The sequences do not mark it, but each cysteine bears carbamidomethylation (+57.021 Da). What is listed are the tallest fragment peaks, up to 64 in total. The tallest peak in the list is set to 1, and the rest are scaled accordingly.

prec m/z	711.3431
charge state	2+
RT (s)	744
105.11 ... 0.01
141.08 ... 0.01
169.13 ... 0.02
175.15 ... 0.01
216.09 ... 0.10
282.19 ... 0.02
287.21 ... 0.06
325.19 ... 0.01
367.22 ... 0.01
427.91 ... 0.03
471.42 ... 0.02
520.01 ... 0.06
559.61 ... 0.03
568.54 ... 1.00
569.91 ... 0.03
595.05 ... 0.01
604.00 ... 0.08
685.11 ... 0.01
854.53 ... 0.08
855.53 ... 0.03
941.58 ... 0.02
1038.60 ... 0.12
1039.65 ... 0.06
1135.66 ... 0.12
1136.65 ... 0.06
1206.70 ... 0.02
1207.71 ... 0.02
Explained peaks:
| m/z | ion |
|---|---|
| 175.15 | y1 +R |
| 854.53 | y8 |
| 427.91 | y8(2+) |
| 941.58 | y9 +S |
| 471.42 | y9(2+) |
| 1038.60 | y10 +P |
| 520.01 | y10(2+) |
| 1135.66 | y11 +P |
| 568.54 | y11(2+) |
| 1206.70 | y12 +A |
| 604.00 | y12(2+) |
| 216.09 | b2 +SQ |
| 559.61 | y11-H2O(2+) |
| 367.22 | b4-NH3 |
| 855.53 | y8 M+1 |
| 1039.65 | y10 M+1 |
| 1136.65 | y11 M+1 |
| 1207.71 | y12 M+1 |
Suggested sequence: SQAPPSPSSHAAER (99%)
PTMs: none
Theoretical neutral mass: 1420.6695 Da
Mass error: +1.5 ppm
Matched intensity: 91%
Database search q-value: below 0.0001
Protein: Transmembrane protein (TGRH88_060170, A0A7J6JUG6)
Taxon: Toxoplasma gondii
Precursor neutral mass: 1420.672 Da
Order not fixed by the main ion series: S1-Q2, P7-E13

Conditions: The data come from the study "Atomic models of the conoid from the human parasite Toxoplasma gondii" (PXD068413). The sample was sourced from Toxoplasma gondii. The digesting enzyme was trypsin. Instrument used: Orbitrap Eclipse. Fragments were measured at unit resolution, so match them within 0.5 m/z.